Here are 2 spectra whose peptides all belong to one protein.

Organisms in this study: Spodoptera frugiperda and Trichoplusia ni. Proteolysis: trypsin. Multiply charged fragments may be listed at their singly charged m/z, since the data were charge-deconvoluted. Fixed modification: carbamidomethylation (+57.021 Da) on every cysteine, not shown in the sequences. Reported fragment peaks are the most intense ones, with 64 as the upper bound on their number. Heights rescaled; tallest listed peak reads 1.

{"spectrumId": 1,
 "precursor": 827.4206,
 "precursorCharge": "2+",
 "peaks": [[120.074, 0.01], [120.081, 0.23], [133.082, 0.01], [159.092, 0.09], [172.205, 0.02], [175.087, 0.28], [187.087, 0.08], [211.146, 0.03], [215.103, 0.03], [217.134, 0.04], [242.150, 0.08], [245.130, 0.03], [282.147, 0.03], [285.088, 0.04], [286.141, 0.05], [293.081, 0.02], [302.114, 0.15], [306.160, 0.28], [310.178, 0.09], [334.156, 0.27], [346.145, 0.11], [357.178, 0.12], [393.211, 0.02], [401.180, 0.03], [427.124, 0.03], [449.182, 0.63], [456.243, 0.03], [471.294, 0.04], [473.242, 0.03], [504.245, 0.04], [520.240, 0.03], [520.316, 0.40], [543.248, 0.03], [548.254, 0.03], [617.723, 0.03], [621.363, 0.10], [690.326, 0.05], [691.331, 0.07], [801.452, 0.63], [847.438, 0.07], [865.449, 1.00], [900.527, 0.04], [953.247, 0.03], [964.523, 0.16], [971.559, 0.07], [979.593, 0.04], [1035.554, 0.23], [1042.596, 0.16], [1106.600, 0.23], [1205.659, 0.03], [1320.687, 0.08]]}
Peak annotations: imm F at 120.081, imm W at 159.092, internal PL at 211.146, internal DV at 215.103, internal VAA at 242.150, internal DVA at 286.141, internal WD at 302.114, a2 at 306.160, y2 at 310.178, b2 at 334.156, internal PM(ox)T at 346.145, internal DVAA at 357.178, internal WDV at 401.180, b3 at 449.182, y4 at 520.316, b4 at 548.254, y5 at 621.363, b6 at 690.326, y7-CH4SO at 801.452, y7-H2O at 847.438, y7 at 865.449, y8-CH4SO at 900.527, y8 at 964.523, y9-CH4SO at 971.559, y9 at 1035.554, y10-CH4SO at 1042.596, y10 at 1106.600, y11 at 1205.659, y12 at 1320.687
Rank 1: FWDVAAVPM(ox)TPLYK (confidence 99%)

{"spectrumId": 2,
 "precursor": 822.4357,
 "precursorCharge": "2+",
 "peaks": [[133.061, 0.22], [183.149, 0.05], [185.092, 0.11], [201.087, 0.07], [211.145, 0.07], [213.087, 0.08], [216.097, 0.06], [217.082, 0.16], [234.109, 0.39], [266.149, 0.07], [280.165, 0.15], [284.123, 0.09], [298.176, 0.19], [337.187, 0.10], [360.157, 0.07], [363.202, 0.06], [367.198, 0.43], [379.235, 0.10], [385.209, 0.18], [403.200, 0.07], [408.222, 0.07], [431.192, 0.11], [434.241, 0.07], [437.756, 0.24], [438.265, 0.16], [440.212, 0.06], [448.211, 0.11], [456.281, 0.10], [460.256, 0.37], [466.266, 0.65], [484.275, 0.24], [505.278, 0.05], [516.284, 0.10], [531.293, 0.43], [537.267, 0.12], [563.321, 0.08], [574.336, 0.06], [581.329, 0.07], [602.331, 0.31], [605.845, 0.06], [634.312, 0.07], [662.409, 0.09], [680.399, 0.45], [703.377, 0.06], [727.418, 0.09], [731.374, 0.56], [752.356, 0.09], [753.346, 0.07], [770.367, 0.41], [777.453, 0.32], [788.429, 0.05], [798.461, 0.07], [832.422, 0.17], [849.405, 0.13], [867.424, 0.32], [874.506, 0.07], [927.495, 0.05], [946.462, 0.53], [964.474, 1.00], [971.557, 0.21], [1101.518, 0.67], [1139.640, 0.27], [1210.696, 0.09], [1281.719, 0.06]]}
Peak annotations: y1 at 133.061, internal PL-CO at 183.149, b2 at 185.092, internal AE at 201.087, internal PL at 211.145, y2-H2O at 216.097, y2-NH3 at 217.082, y2 at 234.109, internal PPA at 266.149, b3-H2O at 280.165, b3 at 298.176, internal PPAA at 337.187, internal PPPA at 363.202, b4-H2O at 367.198, b4 at 385.209, internal PPAAA at 408.222, internal PPPAA at 434.241, internal PAAAE at 440.212, a5 at 456.281, internal PPPPA at 460.256, b5-H2O at 466.266, b5 at 484.275, internal PPPAAA at 505.278, internal PPPPAA at 531.293, internal PPAAAE at 537.267, b6-H2O at 563.321, b6 at 581.329, b7 at 680.399, y8-H2O at 752.356, y8-NH3 at 753.346, y8 at 770.367, b8 at 777.453, y9-H2O at 849.405, y9 at 867.424, b9 at 874.506, y10-H2O at 946.462, y10 at 964.474, b10 at 971.557, b12 at 1139.640, b13 at 1210.696, b14 at 1281.719
Rank 1: SPLSVPVPPPPAAAETN (confidence 98%)

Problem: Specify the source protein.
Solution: Lethal(2) giant larvae protein isoform X1 (LOC113492109, A0A7E5VAA9, Trichoplusia ni).

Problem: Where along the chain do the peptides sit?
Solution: FWDVAAVPMTPLYK (463-476), SPLSVPVPPPPAAAETN (1098-1114).

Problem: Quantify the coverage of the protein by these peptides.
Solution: That is 31 of 1114 residues, so 3%.